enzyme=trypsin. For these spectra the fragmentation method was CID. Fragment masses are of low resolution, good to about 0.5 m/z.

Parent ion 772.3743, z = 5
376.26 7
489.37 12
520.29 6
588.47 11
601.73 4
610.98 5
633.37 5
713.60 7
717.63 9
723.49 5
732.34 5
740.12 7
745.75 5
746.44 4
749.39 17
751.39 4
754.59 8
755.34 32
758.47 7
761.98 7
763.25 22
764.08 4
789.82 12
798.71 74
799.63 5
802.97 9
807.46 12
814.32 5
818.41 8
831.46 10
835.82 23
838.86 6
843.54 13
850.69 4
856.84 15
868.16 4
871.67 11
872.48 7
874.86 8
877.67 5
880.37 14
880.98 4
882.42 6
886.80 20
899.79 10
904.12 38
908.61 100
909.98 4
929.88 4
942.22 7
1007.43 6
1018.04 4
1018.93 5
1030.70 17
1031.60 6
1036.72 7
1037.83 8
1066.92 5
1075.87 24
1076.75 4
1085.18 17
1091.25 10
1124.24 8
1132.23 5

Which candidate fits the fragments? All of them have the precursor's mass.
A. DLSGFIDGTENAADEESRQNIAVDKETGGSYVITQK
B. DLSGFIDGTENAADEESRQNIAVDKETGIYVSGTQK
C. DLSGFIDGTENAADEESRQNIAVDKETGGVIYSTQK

Option A, DLSGFIDGTENAADEESRQNIAVDKETGGSYVITQK. Compare the matched b and y ions: 25 for A, 17 for B and 19 for C.

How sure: 99%
Peak annotations: y(4) 489.37; y(5) 588.47; y(6) 751.39; y(15)++ 798.71; y(24)+++ 880.37; y(25)+++ 904.12; y(29)+++ 1037.83; b(5) 520.29; b(6) 633.37; b(21)++ 1132.23; b(20)++ or y(30)+++ 1075.87